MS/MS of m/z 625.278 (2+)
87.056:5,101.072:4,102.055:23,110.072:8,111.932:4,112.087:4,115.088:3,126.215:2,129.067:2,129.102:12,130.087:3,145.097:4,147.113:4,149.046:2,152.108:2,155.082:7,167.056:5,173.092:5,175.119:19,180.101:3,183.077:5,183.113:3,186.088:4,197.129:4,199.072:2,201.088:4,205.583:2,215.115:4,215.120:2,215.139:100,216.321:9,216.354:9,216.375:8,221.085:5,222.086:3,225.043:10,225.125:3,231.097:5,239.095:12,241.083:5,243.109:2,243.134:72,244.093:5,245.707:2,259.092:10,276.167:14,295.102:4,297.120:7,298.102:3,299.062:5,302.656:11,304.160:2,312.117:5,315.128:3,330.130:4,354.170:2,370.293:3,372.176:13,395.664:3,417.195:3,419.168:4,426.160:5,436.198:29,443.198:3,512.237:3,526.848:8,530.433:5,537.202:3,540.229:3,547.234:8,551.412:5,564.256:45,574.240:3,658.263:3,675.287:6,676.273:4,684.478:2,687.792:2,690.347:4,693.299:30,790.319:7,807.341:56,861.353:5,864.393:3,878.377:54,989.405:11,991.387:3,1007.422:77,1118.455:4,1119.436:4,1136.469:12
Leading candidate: LEEANEQC(+57.02)TR
Match confidence: 99%
Modifications: carbamidomethylation on C8
Formula: C48H80N16O21S
Monoisotopic mass: 1248.5405 Da
Bonds covered: 9 of 9
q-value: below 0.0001
Source protein: Pre-mRNA-processing factor 6 (A0A068Y8Y0)
Location: 458-467
Species: Echinococcus multilocularis
Residues whose order the peaks leave open: none
Labelled peaks:
imm. N: 87.056
imm. Q: 101.072
imm. E: 102.055
imm. R-NH3: 112.087
internal EA-CO: 173.092
y1+: 175.119
internal EA-H2O: 183.077
internal AN: 186.088
internal EA: 201.088
a2+: 215.139
b2-H2O+: 225.125
internal EE-CO: 231.097
internal EE-H2O: 241.083
b2+: 243.134
internal NE: 244.093
internal EE: 259.092
y2+: 276.167
internal EAN-H2O: 297.120
internal EEA-H2O: 312.117
internal EAN: 315.128
internal EEA: 330.130
b3-H2O+: 354.170
b3+: 372.176
y6-NH3++: 395.664
y3-NH3+: 419.168
y3+: 436.198
b5-NH3+: 540.229
y4-NH3+: 547.234
y4+: 564.256
y5-H2O+: 675.287
y5-NH3+: 676.273
y5+: 693.299
y6-NH3+: 790.319
y6+: 807.341
y7-NH3+: 861.353
y7+: 878.377
y8-H2O+: 989.405
y8+: 1007.422
y9-H2O+: 1118.455
y9-NH3+: 1119.436
y9+: 1136.469

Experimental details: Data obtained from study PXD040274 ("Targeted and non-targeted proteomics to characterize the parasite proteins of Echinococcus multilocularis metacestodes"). The sample was obtained from Echinococcus multilocularis. Experimental condition: material: metacestode vesicle tissue; method: nanoLC C18, Q Exactive, data-dependent label-free. Enzymatic digestion was performed using trypsin. Tandem mass spectra were obtained by HCD.